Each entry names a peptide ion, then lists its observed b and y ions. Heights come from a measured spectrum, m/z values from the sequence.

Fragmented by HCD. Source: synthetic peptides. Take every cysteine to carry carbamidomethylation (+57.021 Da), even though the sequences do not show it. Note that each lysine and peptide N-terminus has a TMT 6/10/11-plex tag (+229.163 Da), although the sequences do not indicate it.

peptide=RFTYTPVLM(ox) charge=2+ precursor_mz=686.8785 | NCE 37
<peaks>
166.053,100 y1
279.137,62 y2
386.271,11 b1
399.229,9 b4(2+)
449.753,55 b5(2+)
475.258,18 y4
498.279,59 b6(2+)
533.340,7 b2
547.813,89 b7(2+)
604.355,22 b8(2+)
634.387,8 b3
797.451,14 b4
898.498,57 b5
995.551,14 b6
1094.620,64 b7
1207.704,9 b8
</peaks>

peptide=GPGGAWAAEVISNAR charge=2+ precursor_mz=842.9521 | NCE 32
<peaks>
175.119,100 y1
246.156,12 y2
287.192,69 b1
360.199,6 y3
441.266,12 b3
447.231,19 y4
498.287,25 b4
560.315,12 y5
569.324,44 b5
659.383,38 y6
755.404,38 b6
788.426,12 y7
826.441,38 b7
</peaks>

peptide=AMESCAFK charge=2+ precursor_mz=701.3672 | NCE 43
<peaks>
301.207,100 b1
376.276,63 y1
432.248,48 b2
523.344,39 y2
561.290,55 b3
594.381,25 y3
648.322,28 b4
754.412,13 y4
808.353,36 b5
841.444,22 y5
879.390,29 b6
970.487,10 y6
1026.459,9 b7
1101.527,9 y7
</peaks>

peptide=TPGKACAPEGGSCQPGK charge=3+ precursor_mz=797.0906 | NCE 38
<peaks>
265.679,5 y3(2+)
331.218,45 b1
376.276,14 y1
421.779,4 b4(2+)
433.297,12 y2
457.297,5 b5(2+)
530.350,100 y3
537.312,26 b6(2+)
572.831,23 b7(2+)
621.357,1 b8(2+)
623.308,5 y10(2+)
658.409,6 y4
685.879,16 b9(2+)
714.389,6 b10(2+)
742.900,6 b11(2+)
818.439,7 y5
842.550,4 b4
866.432,8 b13(2+)
905.471,4 y6
913.587,2 b5
930.461,12 b14(2+)
962.493,5 y7
1019.514,11 y8
1030.027,23 y16(2+)
1073.618,2 b6
1144.655,6 b7
1148.557,3 y9
1245.609,14 y10
1316.647,2 y11
</peaks>

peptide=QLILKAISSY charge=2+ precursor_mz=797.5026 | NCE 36
<peaks>
182.081,3 y1
269.113,3 y2
358.229,58 b1
471.313,50 b2
527.873,47 b5(2+)
563.392,100 b6(2+)
584.397,51 b3
619.934,60 b7(2+)
663.450,41 b8(2+)
697.481,37 b4
706.966,20 b9(2+)
897.524,25 y6
1010.608,33 y7
1054.739,6 b5
1123.692,24 y8
1125.776,8 b6
1236.776,32 y9
</peaks>

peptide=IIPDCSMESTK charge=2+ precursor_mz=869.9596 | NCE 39
<peaks>
343.254,100 b1
376.276,24 y1
456.338,46 b2
477.323,13 y2
564.355,20 y3
642.294,3 y9(2+)
668.418,12 b4
693.398,11 y4
824.439,8 y5
911.471,6 y6
915.481,3 b6
1071.501,13 y7
1186.528,4 y8
1283.581,32 y9
1396.665,6 y10
</peaks>

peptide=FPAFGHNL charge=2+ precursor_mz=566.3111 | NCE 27
<peaks>
246.145,11 y2
377.239,12 b1
383.204,9 y3
440.225,5 y4
443.742,64 b6(2+)
500.764,100 b7(2+)
545.328,8 b3
587.294,3 y5
692.397,10 b4
749.418,31 b5
755.383,6 y7
886.477,9 b6
</peaks>

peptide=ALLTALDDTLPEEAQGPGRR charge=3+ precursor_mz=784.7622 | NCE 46
<peaks>
175.119,41 y1
243.151,2 y4(2+)
271.662,3 y5(2+)
301.207,65 b1
331.220,2 y2
371.209,9 y7(2+)
414.291,91 b2
435.731,5 y8(2+)
485.294,3 y4
527.375,83 b3
542.316,8 y5
548.778,22 y10(2+)
605.320,3 y11(2+)
628.423,92 b4
655.844,7 y12(2+)
670.374,3 y6
699.460,100 b5
713.358,4 y13(2+)
741.411,6 y7
812.544,16 b6
870.454,6 y8
927.571,20 b7
999.497,5 y9
1042.598,35 b8
1096.549,14 y10
1143.646,3 b9
</peaks>

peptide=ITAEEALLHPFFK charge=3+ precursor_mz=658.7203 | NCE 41
<peaks>
343.254,19 b1
376.276,40 y1
384.236,6 y4(2+)
444.302,10 b2
452.766,2 y5(2+)
515.339,16 b3
523.344,60 y2
644.382,31 b4
670.413,37 y3
767.465,89 y4
773.424,66 b5
816.453,8 y12(2+)
844.461,100 b6
904.524,2 y5
957.545,50 b7
1070.630,10 b8
</peaks>

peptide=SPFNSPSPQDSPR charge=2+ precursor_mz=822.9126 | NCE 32
<peaks>
175.119,11 y1
272.172,11 y2
317.202,89 b1
359.204,100 y3
561.323,11 b3
664.815,16 y12(2+)
675.366,21 b4
699.342,11 y6
762.398,32 b5
883.427,37 y8
946.483,21 b7
970.459,21 y9
1084.502,16 y10
1231.570,5 y11
1286.621,42 b10
1328.623,74 y12
1373.653,5 b11
</peaks>

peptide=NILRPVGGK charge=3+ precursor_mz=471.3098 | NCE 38
<peaks>
343.724,8 y5(2+)
344.213,33 b1
363.745,51 b4(2+)
376.276,33 y1
421.774,5 y6(2+)
433.297,15 y2
457.297,77 b2
478.316,13 y7(2+)
490.319,100 y3
518.827,3 b8(2+)
534.858,11 y8(2+)
570.381,31 b3
589.387,23 y4
686.440,82 y5
823.535,3 b5
</peaks>

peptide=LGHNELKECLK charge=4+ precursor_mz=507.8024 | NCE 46
<peaks>
269.171,31 b3(2+)
326.192,36 b4(2+)
343.254,29 b1
376.276,34 y1
390.714,12 b5(2+)
400.276,100 b2
417.592,1 b7(3+)
489.360,17 y2
537.335,31 b3
568.349,10 y5(2+)
624.891,5 y6(2+)
625.885,2 b7(2+)
649.390,13 y3
651.378,6 b4
689.412,2 y7(2+)
690.406,1 b8(2+)
746.434,2 y8(2+)
778.433,10 y4
780.420,5 b5
843.474,2 y10(2+)
893.504,2 b6
</peaks>

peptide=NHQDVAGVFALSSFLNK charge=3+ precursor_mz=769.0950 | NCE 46
<peaks>
241.140,3 b2(2+)
305.169,11 b3(2+)
344.213,8 b1
362.682,100 b4(2+)
376.276,13 y1
412.217,25 b5(2+)
447.735,18 b6(2+)
476.246,48 b7(2+)
481.272,16 b2
490.319,17 y2
525.780,5 b8(2+)
603.403,9 y3
609.331,5 b3
724.358,19 b4
750.471,3 y4
823.426,5 b5
837.503,3 y5
894.463,4 b6
924.535,3 y6
951.485,11 b7
1050.553,3 b8
</peaks>